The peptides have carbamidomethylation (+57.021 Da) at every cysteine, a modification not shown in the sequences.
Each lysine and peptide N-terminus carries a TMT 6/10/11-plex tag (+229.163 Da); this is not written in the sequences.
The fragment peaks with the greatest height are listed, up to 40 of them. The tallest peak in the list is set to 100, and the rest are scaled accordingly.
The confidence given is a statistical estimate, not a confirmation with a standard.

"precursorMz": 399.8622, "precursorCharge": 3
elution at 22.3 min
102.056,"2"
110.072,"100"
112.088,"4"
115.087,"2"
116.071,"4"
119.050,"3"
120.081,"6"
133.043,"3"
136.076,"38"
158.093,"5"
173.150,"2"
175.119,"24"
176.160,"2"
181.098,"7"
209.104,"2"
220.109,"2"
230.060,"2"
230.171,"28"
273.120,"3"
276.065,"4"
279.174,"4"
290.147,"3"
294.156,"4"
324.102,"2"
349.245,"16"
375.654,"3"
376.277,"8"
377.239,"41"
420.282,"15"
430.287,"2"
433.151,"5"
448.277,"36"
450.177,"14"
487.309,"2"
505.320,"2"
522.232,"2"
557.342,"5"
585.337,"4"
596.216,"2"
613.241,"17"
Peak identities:
- 110.072: H immonium
- 112.088: R-NH3 immonium
- 120.081: F immonium
- 133.043: C(cam) immonium
- 136.076: Y immonium
- 158.093: y(1)-NH3
- 175.119: y(1)
- 209.104: internal AH
- 230.171: cleaved tag
- 273.120: y(2)-NH3
- 276.065: internal CD
- 290.147: y(2)
- 324.102: internal YC
- 349.245: a(1)
- 375.654: y(5) 2+
- 377.239: b(1)
- 420.282: a(2)
- 433.151: y(3)-NH3
- 448.277: b(2)
- 450.177: y(3)
- 557.342: a(3)
- 585.337: b(3)
- 596.216: y(4)-NH3
- 613.241: y(4)
Best match: FAHYCDR (prob. 99%)
PTMs: only the fixed ones
Chemical formula: C50[13C]4H77N14[15N]O14S
Intensity explained: 88%
Bond coverage: 6 of 6
From protein: Histone-lysine N-methyltransferase Smyd1 (Smyd1, P97443)
Protein positions: 70-76
Taxon: Mus musculus
Measured neutral mass: 1196.565 Da

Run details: Sample organism: Mus musculus. Conditions of this sample: material: skeletal muscle. The proteins underwent trypsin digestion. Acquired on Q Exactive HF.